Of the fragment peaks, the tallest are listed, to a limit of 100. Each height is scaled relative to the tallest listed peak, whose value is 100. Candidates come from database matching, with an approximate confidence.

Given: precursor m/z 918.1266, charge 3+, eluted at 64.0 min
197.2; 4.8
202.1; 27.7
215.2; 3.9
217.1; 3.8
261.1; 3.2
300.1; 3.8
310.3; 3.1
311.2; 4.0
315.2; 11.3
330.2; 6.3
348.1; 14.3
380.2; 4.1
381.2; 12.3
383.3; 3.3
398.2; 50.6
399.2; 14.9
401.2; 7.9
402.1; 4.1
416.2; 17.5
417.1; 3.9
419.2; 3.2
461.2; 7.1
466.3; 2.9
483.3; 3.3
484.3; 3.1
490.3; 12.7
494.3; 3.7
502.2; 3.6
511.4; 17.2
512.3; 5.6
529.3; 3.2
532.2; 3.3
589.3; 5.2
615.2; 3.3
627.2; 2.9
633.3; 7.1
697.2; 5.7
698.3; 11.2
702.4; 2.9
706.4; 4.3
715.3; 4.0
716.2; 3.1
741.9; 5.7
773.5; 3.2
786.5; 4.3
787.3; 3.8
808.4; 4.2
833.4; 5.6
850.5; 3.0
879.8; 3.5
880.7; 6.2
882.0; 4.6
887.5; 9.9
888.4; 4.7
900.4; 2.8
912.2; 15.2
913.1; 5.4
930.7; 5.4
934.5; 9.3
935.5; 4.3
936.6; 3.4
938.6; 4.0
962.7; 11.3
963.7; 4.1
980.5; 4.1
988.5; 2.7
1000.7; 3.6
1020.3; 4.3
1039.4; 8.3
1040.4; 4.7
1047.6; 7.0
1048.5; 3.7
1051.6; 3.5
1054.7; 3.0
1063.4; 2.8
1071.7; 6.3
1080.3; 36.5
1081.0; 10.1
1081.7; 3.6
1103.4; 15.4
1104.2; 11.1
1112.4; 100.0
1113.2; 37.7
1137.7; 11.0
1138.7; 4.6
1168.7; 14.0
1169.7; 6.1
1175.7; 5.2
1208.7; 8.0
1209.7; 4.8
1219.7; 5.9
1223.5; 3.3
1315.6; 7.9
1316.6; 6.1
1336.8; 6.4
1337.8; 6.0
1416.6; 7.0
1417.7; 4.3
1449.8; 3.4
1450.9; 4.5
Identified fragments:
- y(2), 261.1
- y(3), 348.1
- y(4), 461.2
- y(5), 589.3
- y(6), 702.4
- y(7), 773.5
- y(8), 887.5
- y(9), 1000.7
- y(10), 1137.7
- y(11), 1208.7
- y(13), 1450.9
- y(17)++, 962.7
- y(20)++, 1112.4
- y(22)++, 1219.7
- b(2), 202.1
- b(3), 315.2
- b(4), 416.2
- b(5), 529.3
- b(15)++, 808.4
- y(3)-H2O, 330.2
- b(4)-H2O, 398.2
- b(5)-H2O, 511.4
- parent-H2O+++, 912.2
- b(4) iso1, 417.1
- y(8) iso1, 888.4
- y(10) iso1, 1138.7
- y(11) iso1, 1209.7
First choice: SNITIPSDTPEM(ox)LQ(deam)AHINALQISNK (long shot, 30%) / SNITIPSDTPEM(ox)LQAHINALQISNK isolated at M+1 (long shot, 10%) / SNITIPSDTP(ox)EMLQ(deam)AHINALQISNK (long shot, 10%)
Neutral mass: 2751.358 Da

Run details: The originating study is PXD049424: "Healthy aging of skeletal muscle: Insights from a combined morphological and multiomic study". Sample: Homo sapiens. Label-free proteomic profiling of healthy human skeletal muscle biopsies from two groups, to describe molecular differences in muscle under physiological conditions. The proteomes of the two groups were compared as part of a combined morphological, transcriptomic and proteomic study. Sample details: material: skeletal muscle biopsy; clinical group: healthy (no neuromuscular disorder); extract: whole tissue protein lysate, tryptic digest. Protease for the digest: trypsin. The fragmentation method was HCD, and the measurements were made on Orbitrap Fusion Lumos. Fragments were measured at unit resolution, so match them within 0.5 m/z.